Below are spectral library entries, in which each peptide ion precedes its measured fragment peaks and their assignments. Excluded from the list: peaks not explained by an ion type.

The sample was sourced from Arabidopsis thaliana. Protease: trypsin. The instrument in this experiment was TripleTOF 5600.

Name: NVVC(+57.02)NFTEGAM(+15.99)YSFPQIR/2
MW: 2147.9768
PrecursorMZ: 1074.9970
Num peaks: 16
313.1924 12 b3
513.3131 100 y4
660.3906 22 y5
734.3195 22 b6
747.4133 14 y6
910.4660 25 y7
1057.5167 50 y8
1121.5789 22 y10-CH4SO
1185.5864 41 y10
1314.6250 36 y11
1402.5786 18 b12
1415.6731 23 y12
1489.6041 12 b13
1636.6709 34 b14
1676.7782 27 y14
1836.8202 15 y15
ID confidence: almost certain